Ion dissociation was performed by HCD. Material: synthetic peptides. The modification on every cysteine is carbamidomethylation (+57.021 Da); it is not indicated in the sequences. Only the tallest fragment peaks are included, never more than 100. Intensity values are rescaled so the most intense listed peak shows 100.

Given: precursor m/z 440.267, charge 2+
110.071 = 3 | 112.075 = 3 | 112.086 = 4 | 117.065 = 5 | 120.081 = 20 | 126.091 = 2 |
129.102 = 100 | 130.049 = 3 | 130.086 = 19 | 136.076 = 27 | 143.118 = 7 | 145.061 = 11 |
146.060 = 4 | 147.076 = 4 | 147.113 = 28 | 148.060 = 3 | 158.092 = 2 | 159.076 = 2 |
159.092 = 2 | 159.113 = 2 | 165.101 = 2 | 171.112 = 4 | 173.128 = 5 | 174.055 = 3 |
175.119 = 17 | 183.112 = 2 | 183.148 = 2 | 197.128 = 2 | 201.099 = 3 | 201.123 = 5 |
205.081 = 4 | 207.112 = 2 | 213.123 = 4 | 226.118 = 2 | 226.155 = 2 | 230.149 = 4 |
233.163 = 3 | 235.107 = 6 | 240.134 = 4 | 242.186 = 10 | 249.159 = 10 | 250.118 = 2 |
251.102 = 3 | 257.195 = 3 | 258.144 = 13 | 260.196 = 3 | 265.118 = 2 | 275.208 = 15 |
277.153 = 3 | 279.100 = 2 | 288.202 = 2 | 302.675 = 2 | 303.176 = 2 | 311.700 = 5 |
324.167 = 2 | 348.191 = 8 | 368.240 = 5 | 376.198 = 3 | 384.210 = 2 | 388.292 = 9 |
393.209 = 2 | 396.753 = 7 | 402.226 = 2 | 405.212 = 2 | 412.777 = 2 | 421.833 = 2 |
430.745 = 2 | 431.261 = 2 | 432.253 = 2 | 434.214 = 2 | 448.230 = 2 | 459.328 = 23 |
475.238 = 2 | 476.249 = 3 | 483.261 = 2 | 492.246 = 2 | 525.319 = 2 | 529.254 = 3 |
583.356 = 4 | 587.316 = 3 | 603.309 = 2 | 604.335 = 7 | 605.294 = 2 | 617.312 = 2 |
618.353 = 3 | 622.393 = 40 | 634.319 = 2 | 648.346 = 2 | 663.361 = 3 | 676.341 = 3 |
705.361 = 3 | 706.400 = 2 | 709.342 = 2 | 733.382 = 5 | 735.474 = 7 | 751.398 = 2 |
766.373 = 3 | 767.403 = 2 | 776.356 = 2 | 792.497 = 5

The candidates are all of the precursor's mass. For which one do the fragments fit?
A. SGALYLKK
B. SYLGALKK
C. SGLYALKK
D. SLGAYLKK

SGLYALKK (C).

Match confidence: almost certain
Ions assigned:
117.065  a2
129.102  y1-H2O
130.086  y1-NH3
136.076  immonium Y
145.061  b2
147.113  y1
230.149  a3
240.134  b3-H2O
257.195  y2-H2O
258.144  b3
275.208  y2
311.700  y5++
348.191  internal LYA
368.240  y6++
388.292  y3
396.753  y7++
405.212  internal GLYA
431.261  prec-H2O++
459.328  y4
492.246  b5
587.316  b6-H2O
622.393  y5
735.474  y6
792.497  y7